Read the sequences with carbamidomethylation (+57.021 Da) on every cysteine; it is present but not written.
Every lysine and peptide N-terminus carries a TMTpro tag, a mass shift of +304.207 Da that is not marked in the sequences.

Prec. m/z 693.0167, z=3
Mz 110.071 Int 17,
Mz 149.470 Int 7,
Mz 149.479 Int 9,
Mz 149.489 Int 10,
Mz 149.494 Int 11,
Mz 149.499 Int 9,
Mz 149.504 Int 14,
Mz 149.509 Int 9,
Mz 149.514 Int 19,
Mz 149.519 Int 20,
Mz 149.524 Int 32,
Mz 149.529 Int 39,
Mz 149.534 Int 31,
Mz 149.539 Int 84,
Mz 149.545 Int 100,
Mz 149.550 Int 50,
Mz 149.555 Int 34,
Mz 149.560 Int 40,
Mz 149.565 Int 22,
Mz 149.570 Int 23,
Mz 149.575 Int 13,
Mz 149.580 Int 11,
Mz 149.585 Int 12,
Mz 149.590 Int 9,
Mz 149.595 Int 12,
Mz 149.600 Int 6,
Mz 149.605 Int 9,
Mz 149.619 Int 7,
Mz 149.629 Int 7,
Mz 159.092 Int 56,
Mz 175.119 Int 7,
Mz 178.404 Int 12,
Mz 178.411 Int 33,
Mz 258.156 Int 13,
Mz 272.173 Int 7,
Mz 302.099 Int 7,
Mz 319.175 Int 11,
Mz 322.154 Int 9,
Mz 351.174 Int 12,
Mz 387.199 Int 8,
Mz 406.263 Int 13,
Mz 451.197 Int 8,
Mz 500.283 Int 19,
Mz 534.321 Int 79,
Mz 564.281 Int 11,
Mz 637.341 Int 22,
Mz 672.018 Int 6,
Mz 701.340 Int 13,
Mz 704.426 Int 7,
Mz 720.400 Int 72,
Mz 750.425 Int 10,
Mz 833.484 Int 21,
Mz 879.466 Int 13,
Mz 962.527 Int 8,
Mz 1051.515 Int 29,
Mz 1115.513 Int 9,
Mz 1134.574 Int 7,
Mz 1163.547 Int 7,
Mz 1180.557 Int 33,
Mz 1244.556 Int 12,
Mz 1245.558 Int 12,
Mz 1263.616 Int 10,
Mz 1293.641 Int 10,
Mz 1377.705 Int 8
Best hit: TQWIEGDELHLEM(ox)R, 0.99
Modified residues: oxidation on M13 | Chemical formula: C84[13C]7H142N22[15N]2O29S | Mass error: +0.6 ppm | Bond coverage: 12 of 13 | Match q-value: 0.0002 | Protein's organism: Homo sapiens | Neutral mass: 2076.028 Da | Specificity: one end was not made by the enzyme | Order not fixed by the main ion series: G6-D7
Peak labels: y1 = 175.119; y2 = 322.154; y3 = 451.197; y4 = 564.281; y5 = 701.340; y5++ = 351.174; y9 = 1115.513; y10 = 1244.556; b1 = 406.263; b2 = 534.321; b3 = 720.400; b4 = 833.484; b5 = 962.527; b7 = 1134.574; b8 = 1263.616; y2-CH4SO = 258.156; y3-CH4SO = 387.199; y4-CH4SO = 500.283; y5-CH4SO = 637.341; y5-CH4SO++ = 319.175; y6-CH4SO = 750.425; y7-CH4SO = 879.466; y9-CH4SO = 1051.515; y10-CH4SO = 1180.557; y11-CH4SO = 1293.641; internal EGD = 302.099; immonium H = 110.071; immonium W = 159.092; y10 13C = 1245.558

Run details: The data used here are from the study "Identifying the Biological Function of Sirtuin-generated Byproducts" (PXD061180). The origin of the sample is Homo sapiens. Sample conditions: strain: HCT116; material: cell lysate; extract: soluble fraction after 48-58 °C heat gradient; multiplexed treatments: water control, O-acetyl-ADP-ribose, ADP-ribose, nicotinamide, NAD, AMP (1 mM each). Proteins were digested with trypsin. Fragment spectra were generated by HCD and measured on Orbitrap Fusion Lumos.